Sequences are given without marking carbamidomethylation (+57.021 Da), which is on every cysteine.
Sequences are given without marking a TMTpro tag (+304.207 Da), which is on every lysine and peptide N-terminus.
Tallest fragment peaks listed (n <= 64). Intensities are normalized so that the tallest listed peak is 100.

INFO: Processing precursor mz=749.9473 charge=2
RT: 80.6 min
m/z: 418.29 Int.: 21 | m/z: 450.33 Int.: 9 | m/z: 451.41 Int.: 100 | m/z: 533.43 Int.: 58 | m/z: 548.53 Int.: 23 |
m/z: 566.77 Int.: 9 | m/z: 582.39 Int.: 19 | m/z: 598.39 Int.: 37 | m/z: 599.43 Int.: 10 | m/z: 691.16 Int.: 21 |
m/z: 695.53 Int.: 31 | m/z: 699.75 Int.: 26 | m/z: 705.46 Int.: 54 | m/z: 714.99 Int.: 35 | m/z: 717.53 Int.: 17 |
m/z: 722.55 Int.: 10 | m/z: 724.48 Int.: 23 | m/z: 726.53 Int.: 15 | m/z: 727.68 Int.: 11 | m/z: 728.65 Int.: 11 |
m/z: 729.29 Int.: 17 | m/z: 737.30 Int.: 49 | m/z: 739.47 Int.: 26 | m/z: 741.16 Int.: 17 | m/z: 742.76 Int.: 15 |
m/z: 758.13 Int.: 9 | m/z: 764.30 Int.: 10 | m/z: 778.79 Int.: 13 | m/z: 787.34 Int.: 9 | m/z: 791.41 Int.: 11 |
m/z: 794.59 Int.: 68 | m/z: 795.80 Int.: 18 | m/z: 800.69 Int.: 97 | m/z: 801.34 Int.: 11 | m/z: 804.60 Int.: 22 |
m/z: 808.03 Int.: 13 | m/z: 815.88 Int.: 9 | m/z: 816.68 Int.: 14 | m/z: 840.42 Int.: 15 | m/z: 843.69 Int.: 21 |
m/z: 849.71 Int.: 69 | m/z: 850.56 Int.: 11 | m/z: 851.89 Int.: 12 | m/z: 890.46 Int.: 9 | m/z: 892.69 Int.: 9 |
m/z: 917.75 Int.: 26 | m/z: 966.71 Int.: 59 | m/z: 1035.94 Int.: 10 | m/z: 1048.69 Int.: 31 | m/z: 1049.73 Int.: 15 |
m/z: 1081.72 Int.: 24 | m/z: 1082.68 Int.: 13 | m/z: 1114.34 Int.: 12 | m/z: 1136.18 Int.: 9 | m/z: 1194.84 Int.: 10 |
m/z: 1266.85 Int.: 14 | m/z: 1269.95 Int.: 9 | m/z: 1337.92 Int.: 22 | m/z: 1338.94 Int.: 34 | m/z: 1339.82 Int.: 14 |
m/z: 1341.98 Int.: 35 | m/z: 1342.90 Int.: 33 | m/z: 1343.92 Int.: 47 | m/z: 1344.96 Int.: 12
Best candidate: LDGDVLMK
Match probability: 99%
Modified residues: only the fixed ones
Elemental formula: C54[13C]14H117N11[15N]4O19S
Precursor error: +5.2 ppm
Share of listed intensity explained: 36%
Cleavages seen: 6 of 7
Species: Homo sapiens
Neutral mass: 1497.880 Da
Peak identities: 418.29: b_1, 451.41: y_1, 533.43: b_2, 582.39: y_2, 695.53: y_3, 705.46: b_4, 741.16: precursor-H2O++, 794.59: y_4, 804.60: b_5, 917.75: b_6, 966.71: y_6, 1048.69: b_7, 1049.73: b_7 13C, 1081.72: y_7, 1082.68: y_7 13C

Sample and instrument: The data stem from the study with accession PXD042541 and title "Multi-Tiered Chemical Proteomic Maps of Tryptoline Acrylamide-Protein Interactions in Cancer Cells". Sample organism: Homo sapiens. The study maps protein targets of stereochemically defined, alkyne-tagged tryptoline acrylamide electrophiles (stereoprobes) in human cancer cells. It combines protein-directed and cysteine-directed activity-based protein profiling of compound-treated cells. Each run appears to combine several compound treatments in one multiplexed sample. The peptides result from digestion with trypsin. Fragmented by CID. Fragments were measured at unit resolution, so match them within 0.5 m/z.